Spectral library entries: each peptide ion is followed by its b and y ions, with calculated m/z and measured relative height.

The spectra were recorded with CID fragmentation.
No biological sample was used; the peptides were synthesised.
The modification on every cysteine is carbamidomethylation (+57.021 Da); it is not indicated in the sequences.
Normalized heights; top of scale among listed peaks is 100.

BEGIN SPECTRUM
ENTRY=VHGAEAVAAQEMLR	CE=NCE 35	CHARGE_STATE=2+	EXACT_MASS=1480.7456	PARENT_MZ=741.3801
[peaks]
> mass=237.135, height=17 b2
> mass=288.203, height=2 y2
> mass=294.156, height=8 b3
> mass=332.674, height=1 b7 2+
> mass=365.193, height=7 b4
> mass=368.193, height=1 b8 2+
> mass=419.243, height=5 y3
> mass=459.247, height=2 y8 2+
> mass=494.236, height=12 b5
> mass=532.262, height=1 b11 2+
> mass=548.286, height=10 y4
> mass=559.287, height=1 y10 2+
> mass=565.273, height=25 b6
> mass=597.782, height=1 b12 2+
> mass=623.316, height=1 y12 2+
> mass=654.324, height=1 b13 2+
> mass=664.341, height=43 b7
> mass=676.345, height=17 y5
> mass=691.846, height=63 y13 2+
> mass=735.378, height=3 b8
> mass=747.382, height=25 y6
> mass=806.416, height=13 b9
> mass=818.419, height=67 y7
> mass=917.487, height=34 y8
> mass=934.474, height=6 b10
> mass=988.524, height=35 y9
> mass=1063.517, height=5 b11
> mass=1117.567, height=22 y10
> mass=1188.604, height=11 y11
> mass=1194.557, height=3 b12
> mass=1245.626, height=100 y12
> mass=1307.641, height=5 b13
> mass=1382.685, height=1 y13
END SPECTRUM

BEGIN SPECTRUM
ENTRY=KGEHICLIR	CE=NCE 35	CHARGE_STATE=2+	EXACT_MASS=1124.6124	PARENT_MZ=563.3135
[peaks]
> mass=175.119, height=12 y1
> mass=186.124, height=2 b2
> mass=281.163, height=1 y4 2+
> mass=283.158, height=1 b5 2+
> mass=288.203, height=7 y2
> mass=315.166, height=6 b3
> mass=337.705, height=1 y5 2+
> mass=363.174, height=1 b6 2+
> mass=401.287, height=7 y3
> mass=406.234, height=33 y6 2+
> mass=419.716, height=3 b7 2+
> mass=452.225, height=14 b4
> mass=470.755, height=8 y7 2+
> mass=476.258, height=5 b8 2+
> mass=499.266, height=100 y8 2+
> mass=565.309, height=1 b5
> mass=674.402, height=45 y5
> mass=725.340, height=3 b6
> mass=811.461, height=46 y6
> mass=838.424, height=6 b7
> mass=940.503, height=9 y7
> mass=951.508, height=23 b8
> mass=997.525, height=38 y8
END SPECTRUM

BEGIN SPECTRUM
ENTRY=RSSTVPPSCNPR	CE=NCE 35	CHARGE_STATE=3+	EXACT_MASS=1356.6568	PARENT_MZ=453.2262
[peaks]
> mass=175.119, height=1 y1
> mass=216.614, height=1 b4 2+
> mass=244.140, height=1 b2
> mass=266.148, height=3 b5 2+
> mass=272.172, height=1 y2
> mass=273.626, height=1 y4 2+
> mass=314.674, height=8 b6 2+
> mass=331.172, height=1 b3
> mass=363.201, height=1 b7 2+
> mass=365.669, height=1 y6 2+
> mass=386.215, height=1 y3
> mass=406.717, height=4 b8 2+
> mass=414.195, height=100 y7 2+
> mass=432.220, height=8 b4
> mass=463.729, height=1 y8 2+
> mass=514.253, height=1 y9 2+
> mass=531.289, height=87 b5
> mass=543.753, height=1 b10 2+
> mass=546.245, height=1 y4
> mass=557.769, height=1 y10 2+
> mass=601.285, height=1 y11 2+
> mass=628.341, height=1 b6
> mass=633.277, height=1 y5
> mass=725.394, height=1 b7
> mass=730.330, height=6 y6
> mass=827.383, height=2 y7
> mass=972.457, height=1 b9
END SPECTRUM

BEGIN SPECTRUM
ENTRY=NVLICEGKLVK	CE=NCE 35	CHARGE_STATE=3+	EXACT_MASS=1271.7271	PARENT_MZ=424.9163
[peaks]
> mass=147.113, height=1 y1
> mass=180.136, height=1 y3 2+
> mass=214.119, height=9 b2
> mass=244.184, height=1 y4 2+
> mass=246.181, height=1 y2
> mass=272.694, height=1 y5 2+
> mass=327.203, height=2 b3
> mass=337.216, height=1 y6 2+
> mass=359.265, height=1 y3
> mass=417.231, height=2 y7 2+
> mass=440.287, height=1 b4
> mass=457.742, height=1 b8 2+
> mass=473.773, height=12 y8 2+
> mass=487.360, height=1 y4
> mass=514.284, height=1 b9 2+
> mass=530.315, height=100 y9 2+
> mass=544.382, height=1 y5
> mass=579.849, height=2 y10 2+
> mass=673.424, height=1 y6
> mass=729.360, height=1 b6
> mass=833.455, height=1 y7
> mass=914.476, height=1 b8
> mass=1027.560, height=1 b9
> mass=1059.623, height=1 y9
END SPECTRUM

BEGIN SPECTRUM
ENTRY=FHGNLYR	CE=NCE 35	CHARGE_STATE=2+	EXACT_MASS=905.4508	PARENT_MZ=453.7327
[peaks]
> mass=175.119, height=2 y1
> mass=285.135, height=64 b2
> mass=285.145, height=64 b5 2+
> mass=338.182, height=3 y2
> mass=342.156, height=3 b3
> mass=380.198, height=51 y6 2+
> mass=565.309, height=4 y4
> mass=569.283, height=1 b5
> mass=622.331, height=100 y5
> mass=732.346, height=2 b6
> mass=759.390, height=1 y6
END SPECTRUM

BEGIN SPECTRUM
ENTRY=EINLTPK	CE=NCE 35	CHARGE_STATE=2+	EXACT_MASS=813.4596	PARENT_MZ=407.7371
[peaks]
> mass=147.113, height=1 y1
> mass=243.134, height=2 b2
> mass=244.166, height=13 y2
> mass=286.674, height=2 y5 2+
> mass=345.213, height=100 y3
> mass=357.177, height=1 b3
> mass=458.297, height=3 y4
> mass=470.261, height=1 b4
> mass=571.309, height=1 b5
> mass=572.340, height=8 y5
> mass=668.361, height=1 b6
> mass=685.424, height=1 y6
END SPECTRUM

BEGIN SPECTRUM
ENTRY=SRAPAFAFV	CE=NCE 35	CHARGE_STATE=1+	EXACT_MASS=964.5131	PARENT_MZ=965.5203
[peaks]
> mass=315.178, height=21 b3
> mass=336.192, height=3 y3
> mass=412.230, height=1 b4
> mass=483.260, height=13 y4
> mass=483.267, height=13 b5
> mass=554.297, height=1 y5
> mass=630.336, height=20 b6
> mass=651.350, height=47 y6
> mass=701.373, height=39 b7
> mass=722.387, height=34 y7
> mass=848.441, height=100 b8
> mass=878.488, height=9 y8
END SPECTRUM